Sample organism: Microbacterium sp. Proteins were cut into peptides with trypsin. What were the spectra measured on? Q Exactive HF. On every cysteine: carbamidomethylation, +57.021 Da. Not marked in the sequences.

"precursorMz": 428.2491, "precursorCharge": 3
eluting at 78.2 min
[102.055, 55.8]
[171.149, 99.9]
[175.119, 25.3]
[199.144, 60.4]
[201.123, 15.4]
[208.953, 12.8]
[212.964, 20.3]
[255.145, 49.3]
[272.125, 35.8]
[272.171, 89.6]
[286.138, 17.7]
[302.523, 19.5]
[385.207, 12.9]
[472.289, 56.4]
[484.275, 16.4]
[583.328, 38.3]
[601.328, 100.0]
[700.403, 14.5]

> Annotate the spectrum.
* 601.328 = y_5
* 171.149 = a_2
* 272.171 = y_2
* 199.144 = b_2
* 472.289 = y_4
* 102.055 = imm(E)
* 255.145 = y_2-NH3
* 272.125 = internal-VGD
* 175.119 = y_1
* 286.138 = internal-GDL
* 201.123 = internal-SL
* 700.403 = y_6
* 385.207 = internal-VGDL

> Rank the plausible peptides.
VVVGDLVESLPR, 0.99

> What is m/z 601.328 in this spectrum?
The peak at m/z 601.328 belongs to y_5, i.e. the last 5 residues (ESLPR), charge 1+.

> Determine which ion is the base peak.
mz=601.328; ion=y_5; description=the last 5 residues (ESLPR), charge 1+

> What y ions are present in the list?
y1, y2, y4, y5 and y6.

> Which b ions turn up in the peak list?
b2.